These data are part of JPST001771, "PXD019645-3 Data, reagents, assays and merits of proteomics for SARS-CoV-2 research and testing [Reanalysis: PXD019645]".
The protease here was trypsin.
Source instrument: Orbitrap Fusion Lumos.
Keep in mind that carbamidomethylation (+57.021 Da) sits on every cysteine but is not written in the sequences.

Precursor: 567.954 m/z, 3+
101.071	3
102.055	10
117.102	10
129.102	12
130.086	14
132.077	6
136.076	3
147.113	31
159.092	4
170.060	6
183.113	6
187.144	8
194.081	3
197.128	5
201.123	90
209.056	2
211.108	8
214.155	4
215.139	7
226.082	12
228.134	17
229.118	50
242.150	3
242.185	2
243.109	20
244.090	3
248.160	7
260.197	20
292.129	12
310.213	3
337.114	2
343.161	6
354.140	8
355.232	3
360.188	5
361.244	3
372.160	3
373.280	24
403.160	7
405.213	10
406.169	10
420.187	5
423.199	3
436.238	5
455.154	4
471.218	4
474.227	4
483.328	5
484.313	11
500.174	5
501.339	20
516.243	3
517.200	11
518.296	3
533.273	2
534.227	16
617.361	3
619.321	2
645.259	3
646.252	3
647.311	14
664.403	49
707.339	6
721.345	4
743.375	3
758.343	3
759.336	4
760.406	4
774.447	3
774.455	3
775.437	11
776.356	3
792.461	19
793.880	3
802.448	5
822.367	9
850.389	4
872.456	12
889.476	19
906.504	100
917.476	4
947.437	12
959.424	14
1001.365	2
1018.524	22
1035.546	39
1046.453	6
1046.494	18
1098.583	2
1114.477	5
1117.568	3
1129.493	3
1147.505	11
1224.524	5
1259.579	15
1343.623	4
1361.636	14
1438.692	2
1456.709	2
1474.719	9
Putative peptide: VQITLTSHDCGELTK
Confidence: very high
Runners-up: none close
Formula: C71H120N20O26S
Monoisotopic mass: 1700.8403 Da
Intensity explained: 18%
Observed mass: 1700.840 Da
Explained peaks:
101.071,immonium Q
102.055,immonium E
129.102,y(1)-H2O
130.086,y(1)-NH3
147.113,y(1)
211.108,b(2)-NH3
228.134,b(2)
248.160,y(2)
361.244,y(3)
707.339,y(6)
822.367,y(7)
959.424,y(8)
1046.453,y(9)
1129.493,y(10)-H2O
1147.505,y(10)
1343.623,y(12)-H2O
1361.636,y(12)
1456.709,y(13)-H2O
1474.719,y(13)